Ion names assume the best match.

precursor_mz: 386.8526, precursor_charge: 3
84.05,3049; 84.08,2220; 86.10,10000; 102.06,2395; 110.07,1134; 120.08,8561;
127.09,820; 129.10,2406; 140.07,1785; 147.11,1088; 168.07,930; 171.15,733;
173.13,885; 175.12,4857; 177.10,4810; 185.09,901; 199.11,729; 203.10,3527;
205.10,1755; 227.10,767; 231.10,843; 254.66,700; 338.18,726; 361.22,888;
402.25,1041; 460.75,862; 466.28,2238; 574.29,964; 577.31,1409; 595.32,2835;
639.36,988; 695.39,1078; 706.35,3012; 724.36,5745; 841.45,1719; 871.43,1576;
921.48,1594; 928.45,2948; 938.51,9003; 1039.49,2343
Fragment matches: immonium F = 120.08; y5 = 724.36; a2 = 203.10; immonium E-H2O = 84.05; y5-H2O = 706.35; y7 = 928.45; y4 = 595.32; y1-H2O = 129.10; immonium E = 102.06; y8-H2O = 1039.49; y3 = 466.28; immonium K-NH3 = 84.08; y6 = 871.43; y4-H2O = 577.31; y1 = 147.11; b2 = 231.10
Sequences that fit:
* TEGFEEYRK (confidence 99%)
Mods: none
Monoisotopic mass: 1157.5353 Da
Mass error: +0.6 ppm
Matched intensity: 48%
Backbone bonds with an ion: 6 of 8
Residues the ladder does not order: T1-E2, Y7-R8

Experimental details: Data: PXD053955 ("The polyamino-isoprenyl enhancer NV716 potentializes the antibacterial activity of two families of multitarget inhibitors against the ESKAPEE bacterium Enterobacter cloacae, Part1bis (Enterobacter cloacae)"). This sample is of Enterobacter cloacae origin. Sample conditions: strain: ATCC 23355; material: cell lysate; extract: streptavidin enrichment of click-labelled proteins. The digesting enzyme was trypsin. Measurements were performed with Q Exactive Plus as the instrument. Processing: isotope clusters collapsed and converted to charge 1; other peaks left as measured.